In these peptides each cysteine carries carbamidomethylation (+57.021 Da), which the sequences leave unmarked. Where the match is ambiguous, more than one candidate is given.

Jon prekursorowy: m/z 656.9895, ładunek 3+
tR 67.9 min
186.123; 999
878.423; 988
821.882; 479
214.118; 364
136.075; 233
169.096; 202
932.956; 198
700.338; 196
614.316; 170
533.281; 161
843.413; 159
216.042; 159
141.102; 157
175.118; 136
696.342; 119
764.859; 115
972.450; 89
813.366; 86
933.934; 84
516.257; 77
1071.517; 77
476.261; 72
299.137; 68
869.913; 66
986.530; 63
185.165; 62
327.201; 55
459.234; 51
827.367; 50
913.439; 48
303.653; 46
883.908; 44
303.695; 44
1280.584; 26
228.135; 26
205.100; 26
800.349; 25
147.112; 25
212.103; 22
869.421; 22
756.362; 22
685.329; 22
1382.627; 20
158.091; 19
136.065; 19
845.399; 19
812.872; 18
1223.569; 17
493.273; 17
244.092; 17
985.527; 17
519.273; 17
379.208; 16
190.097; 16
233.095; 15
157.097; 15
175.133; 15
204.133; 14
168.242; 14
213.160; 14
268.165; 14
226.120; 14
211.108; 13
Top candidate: NVINEGDRVEFYGPGFR, 0.99
Chemical formula: C88H129N25O27
Theoretical neutral mass: 1967.9490 Da
Intensity explained: 76%
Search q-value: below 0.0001
Neutral mass: 1967.947 Da
Peak identities:
ion	m/z
immonium Y	136.075
y1-NH3	158.091
y1	175.118
int(VI-CO)	185.165
a2	186.123
int(GPG)	212.103
int(VI)	213.160
b2	214.118
int(IN)	228.135
int(NE)	244.092
b3	327.201
y3	379.208
y4-NH3	459.234
y4	476.261
y5-NH3	516.257
y5	533.281
y10^2	614.316
y6	696.342
y12^2	700.338
y13^2	764.859
y14-H2O^2	812.872
y14-NH3^2	813.366
y14^2	821.882
y7	843.413
y15-H2O^2	869.421
y15-NH3^2	869.913
y15^2	878.423
y8	972.450
y9	1071.517

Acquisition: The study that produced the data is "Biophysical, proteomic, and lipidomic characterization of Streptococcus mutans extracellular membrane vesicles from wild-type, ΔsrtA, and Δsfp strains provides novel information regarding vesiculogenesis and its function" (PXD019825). The sample material stems from Streptococcus mutans serotype C. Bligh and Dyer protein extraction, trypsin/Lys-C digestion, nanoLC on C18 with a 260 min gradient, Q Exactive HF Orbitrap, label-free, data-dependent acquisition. Experimental condition: material: cytoplasmic membrane; medium: Terleckyj defined medium; genotype: wild type. Protein cleavage by trypsin. What were the spectra measured on? Q Exactive HF.